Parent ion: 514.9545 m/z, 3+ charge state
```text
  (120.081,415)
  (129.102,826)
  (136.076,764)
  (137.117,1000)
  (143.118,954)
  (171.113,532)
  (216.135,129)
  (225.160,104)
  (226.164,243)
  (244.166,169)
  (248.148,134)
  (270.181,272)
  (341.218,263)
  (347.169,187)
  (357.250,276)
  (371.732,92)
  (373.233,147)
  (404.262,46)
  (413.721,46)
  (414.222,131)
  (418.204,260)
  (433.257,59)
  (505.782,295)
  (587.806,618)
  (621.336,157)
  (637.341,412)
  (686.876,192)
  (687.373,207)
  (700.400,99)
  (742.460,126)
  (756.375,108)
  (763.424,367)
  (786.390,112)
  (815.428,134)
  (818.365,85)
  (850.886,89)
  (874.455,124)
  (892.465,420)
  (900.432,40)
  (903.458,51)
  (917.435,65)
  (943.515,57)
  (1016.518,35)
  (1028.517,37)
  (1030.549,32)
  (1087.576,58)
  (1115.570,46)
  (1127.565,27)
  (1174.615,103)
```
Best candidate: GLVVSGSKDSQQPIK 98%
Modifications: none
Error: +0.2 ppm
Explained intensity: 43%
Backbone bonds with an ion: 9 of 14
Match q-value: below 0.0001
Source protein: pre-mRNA 3' end processing protein WDR33 (Wdr33, Q8K4P0)
Protein's organism: Mus musculus
Neutral mass: 1541.842 Da
Stretches of unproven order: G1-L2, S10-Q12, P13-K15
Peaks accounted for: 357.250 y3, 700.400 y6, 815.428 y7, 943.515 y8, 1030.549 y9, 1087.576 y10, 1174.615 y11, 587.806 y11(2+), 637.341 y12(2+), 686.876 y13(2+), 171.113 b2, 270.181 b3, 129.102 y1-H2O, 413.721 b9-NH3(2+), 143.118 a2, 687.373 y13(2+) M+1

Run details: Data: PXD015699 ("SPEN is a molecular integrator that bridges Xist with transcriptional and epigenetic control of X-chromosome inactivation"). This one is from Mus musculus. Sample conditions: material: nuclear extract; extract: GFP-trap immunoprecipitate. Digestion protease: trypsin. The measurements used Q Exactive HF-X as the mass spectrometer and HCD for fragmentation.